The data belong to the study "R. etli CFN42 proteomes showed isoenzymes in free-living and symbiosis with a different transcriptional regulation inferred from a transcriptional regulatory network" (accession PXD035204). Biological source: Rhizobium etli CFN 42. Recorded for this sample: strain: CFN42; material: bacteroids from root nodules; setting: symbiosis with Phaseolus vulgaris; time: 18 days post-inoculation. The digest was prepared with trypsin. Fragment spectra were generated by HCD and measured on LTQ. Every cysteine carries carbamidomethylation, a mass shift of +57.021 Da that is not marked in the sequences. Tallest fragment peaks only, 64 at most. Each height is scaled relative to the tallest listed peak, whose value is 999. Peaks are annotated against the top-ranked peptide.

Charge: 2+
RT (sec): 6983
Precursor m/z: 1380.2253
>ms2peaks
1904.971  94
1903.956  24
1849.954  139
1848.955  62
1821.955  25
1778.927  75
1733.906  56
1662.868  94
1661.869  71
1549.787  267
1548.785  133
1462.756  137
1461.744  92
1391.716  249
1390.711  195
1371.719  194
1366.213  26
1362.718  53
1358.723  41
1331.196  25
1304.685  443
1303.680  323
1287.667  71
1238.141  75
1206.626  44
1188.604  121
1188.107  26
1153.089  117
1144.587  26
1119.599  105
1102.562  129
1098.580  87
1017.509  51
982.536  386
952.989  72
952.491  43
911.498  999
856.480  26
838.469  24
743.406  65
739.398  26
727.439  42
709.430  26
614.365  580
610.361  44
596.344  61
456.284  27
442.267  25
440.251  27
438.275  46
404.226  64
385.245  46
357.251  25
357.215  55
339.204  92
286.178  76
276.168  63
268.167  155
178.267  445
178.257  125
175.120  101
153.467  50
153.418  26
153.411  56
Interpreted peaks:
y1 +R	175.12
y2 +T	276.17
y3 +Q	404.23
y5 +PI	614.37
y6 +E	743.41
y8 +PA	911.50
y9 +A	982.54
y10 +H	1119.60
y11 +S	1206.63
y12 +P	1303.68
y13 +S	1390.71
y14 +A	1461.74
y15 +S	1548.79
y16 +L	1661.87
y19 +GNA	1903.96
y19++	952.49
y24++	1188.11
b3 +VSV	286.18
b4 +V	385.25
b5 +A	456.28
b8 +TGL	727.44
b9 +E	856.48
b12 +GNA	1098.58
b20	1848.96
y10-NH3	1102.56
b3-H2O	268.17
b5-H2O	438.28
b7-H2O	596.34
b8-H2O	709.43
b9-H2O	838.47
a4	357.25
prec-NH3++	1371.72
internal PIQ	339.20
internal SVVA	357.22
internal PIQT	440.25
y19++ isotope	952.99
y12 isotope	1304.69
y13 isotope	1391.72
y14 isotope	1462.76
y16 isotope	1662.87
Suggested sequence: VSVVATGLEGNALSASPSHAPAEPIQTR (0.99)
Mods: none | Calculated monoisotopic mass: 2758.4250 Da | Share of listed intensity explained: 73% | Bonds covered: 19 of 27 | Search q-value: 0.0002 | Organism: Rhizobium etli | Observed mass: 2758.436 Da | Stretches of unproven order: V1-V3, T6-L8, G10-A12, P21-A22, P24-I25